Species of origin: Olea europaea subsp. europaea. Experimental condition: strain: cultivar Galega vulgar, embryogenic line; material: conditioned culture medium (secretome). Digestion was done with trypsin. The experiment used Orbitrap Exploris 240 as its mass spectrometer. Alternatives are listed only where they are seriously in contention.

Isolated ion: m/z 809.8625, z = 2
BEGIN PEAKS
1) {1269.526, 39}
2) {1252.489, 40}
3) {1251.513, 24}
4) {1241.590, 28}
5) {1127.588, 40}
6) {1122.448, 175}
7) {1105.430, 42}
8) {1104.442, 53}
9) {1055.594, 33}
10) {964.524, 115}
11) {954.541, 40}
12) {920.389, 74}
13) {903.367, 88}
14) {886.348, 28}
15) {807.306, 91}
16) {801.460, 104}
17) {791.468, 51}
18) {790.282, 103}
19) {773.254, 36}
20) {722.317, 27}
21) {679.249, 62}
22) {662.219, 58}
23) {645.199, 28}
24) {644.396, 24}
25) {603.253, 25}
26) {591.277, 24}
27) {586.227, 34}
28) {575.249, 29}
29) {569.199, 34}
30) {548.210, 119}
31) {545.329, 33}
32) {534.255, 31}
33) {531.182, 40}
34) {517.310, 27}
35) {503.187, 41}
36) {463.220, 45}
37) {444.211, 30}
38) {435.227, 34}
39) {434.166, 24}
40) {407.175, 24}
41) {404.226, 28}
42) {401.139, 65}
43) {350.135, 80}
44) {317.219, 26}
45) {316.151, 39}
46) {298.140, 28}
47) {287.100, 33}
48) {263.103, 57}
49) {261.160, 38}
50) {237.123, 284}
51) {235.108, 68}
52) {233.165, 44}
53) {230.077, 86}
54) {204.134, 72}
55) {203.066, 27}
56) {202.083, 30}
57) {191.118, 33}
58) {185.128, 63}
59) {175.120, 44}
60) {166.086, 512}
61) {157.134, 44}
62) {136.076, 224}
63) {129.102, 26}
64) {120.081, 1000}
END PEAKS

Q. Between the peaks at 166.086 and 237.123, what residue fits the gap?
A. The gap comes to 71.037. The residue that fits is alanine (A), residue mass 71.037.

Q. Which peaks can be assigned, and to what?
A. y1 +F at 166.086, y2 +A at 237.123, b2 +ND at 230.077, b3 +G at 287.100, b4 +N at 401.139, b5 +F at 548.210, b6 +M at 679.249, b7 +Q at 807.306, b8 +L at 920.389, b10 +SD at 1122.448, b11 +F at 1269.526, b5-NH3 at 531.182, b6-NH3 at 662.219, b7-NH3 at 790.282, b8-NH3 at 903.367, b10-H2O at 1104.442, b10-NH3 at 1105.430, b11-H2O at 1251.513, b11-NH3 at 1252.489, a2 at 202.083, int. LA-CO at 157.134, int. LA at 185.128, int. SD at 203.066, int. FL-CO at 233.165, int. DF-CO at 235.108, int. FL at 261.160, int. DF at 263.103, int. LSD-H2O at 298.140, int. LSD at 316.151, int. SDF at 350.135, int. FMQ at 407.175, int. DGNF at 434.166, int. QLSD at 444.211, int. LSDF at 463.220, imm F at 120.081

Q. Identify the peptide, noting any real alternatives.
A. NDGNFMQLSDFLAF (firm)

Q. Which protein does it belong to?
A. glycerophosphodiester phosphodiesterase (OLEA9_A017022, A0A8S0Q674), residues 286 to 299.

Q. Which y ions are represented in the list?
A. y1 and y2.